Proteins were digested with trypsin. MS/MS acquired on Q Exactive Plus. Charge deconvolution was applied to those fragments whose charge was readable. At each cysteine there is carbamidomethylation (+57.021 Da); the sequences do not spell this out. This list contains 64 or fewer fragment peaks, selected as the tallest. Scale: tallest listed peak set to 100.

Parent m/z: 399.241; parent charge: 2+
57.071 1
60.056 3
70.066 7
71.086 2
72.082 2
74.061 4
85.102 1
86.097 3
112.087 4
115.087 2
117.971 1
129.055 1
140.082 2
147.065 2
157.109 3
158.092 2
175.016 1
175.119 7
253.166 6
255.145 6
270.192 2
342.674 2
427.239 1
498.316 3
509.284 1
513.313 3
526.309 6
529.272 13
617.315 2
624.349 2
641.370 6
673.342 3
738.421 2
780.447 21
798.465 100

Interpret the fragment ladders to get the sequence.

For the precursor at m/z 399.241 in charge state 2+, the neutral mass is 796.467 Da.

y series from the C-terminal end, starting value H2O + H+ (19.018):
y1 175.119: +156.101 = R
y? 513.313: +338.194 = a gap, not read here
y? 641.370: +128.057 = Q
How far from the last y ion to MH+? 156.10 = R

In the b series, reading runs from the N-terminus and begins at a proton (1.007):
b? 427.239: +426.232 = a gap, not read here
b? 526.309: +99.070 = V
Taking water and the last b ion from MH+ leaves 253.16 = a gap, perhaps P + R

The complement of y 513.313 lies 142.07 from b 427.239: perhaps A + A
The complement of y 175.119 lies 97.05 from b 526.309: P

Putting the steps together: RQ(142.07 Da)VPR. This is not a full sequence.

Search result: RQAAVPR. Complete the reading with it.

- AA: calculated 142.074, observed 142.07
Peptide mass: 796.467 Da (calculated).

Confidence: 98%
Identified fragments: 70.07 [immonium P] | 72.08 [immonium V] | 112.09 [immonium R-NH3] | 157.11 [y1-H2O] | 158.09 [y1-NH3] | 175.12 [y1] | 255.15 [y2-NH3] | 427.24 [b4] | 498.32 [a5] | 509.28 [b5-NH3] | 513.31 [y5] | 526.31 [b5] | 624.35 [y6-NH3] | 641.37 [y6]